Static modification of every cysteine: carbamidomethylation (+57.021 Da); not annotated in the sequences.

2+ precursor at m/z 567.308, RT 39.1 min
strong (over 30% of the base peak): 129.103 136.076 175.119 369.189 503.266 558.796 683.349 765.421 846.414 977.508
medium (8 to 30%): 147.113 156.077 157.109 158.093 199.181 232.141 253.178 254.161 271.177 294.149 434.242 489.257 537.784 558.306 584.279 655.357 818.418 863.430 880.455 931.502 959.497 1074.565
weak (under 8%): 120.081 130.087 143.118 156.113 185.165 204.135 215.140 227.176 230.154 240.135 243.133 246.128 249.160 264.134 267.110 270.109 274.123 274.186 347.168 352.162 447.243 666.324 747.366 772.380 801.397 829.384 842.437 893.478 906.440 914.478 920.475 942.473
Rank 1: RPDGSAVYLR (prob. 99%)
Modified residues: none
Elemental formula: C49H80N16O15
Share of listed intensity explained: 67%
Bond coverage: 7 of 9
Neutral mass: 1132.601 Da
Order taken from the database: G4-A6
Peak identities: Y immonium at 136.076 | y(1)-H2O at 157.109 | y(1)-NH3 at 158.093 | y(1) at 175.119 | b(2) at 254.161 | int. PDG at 270.109 | y(2)-NH3 at 271.177 | b(3)-NH3 at 352.162 | b(3) at 369.189 | y(3)-NH3 at 434.242 | y(9) 2+ at 489.257 | precursor-H2O 2+ at 558.306 | precursor-NH3 2+ at 558.796 | b(6) at 584.279 | a(7) at 655.357 | b(7)-NH3 at 666.324 | b(7) at 683.349 | y(7) at 765.421 | a(8) at 818.418 | b(8)-NH3 at 829.384 | b(8) at 846.414 | y(8)-NH3 at 863.430 | y(8) at 880.455 | a(9) at 931.502 | b(9)-NH3 at 942.473 | b(9) at 959.497 | y(9) at 977.508

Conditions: Taxonomy: Bombyx mori. Sample conditions: material: whole animal; time: pupa, day 3 post-pupation; stage: pupa. Proteins were subjected to digestion with trypsin. Mass spectrometer: Orbitrap Exploris 480. Fragmentation method: HCD.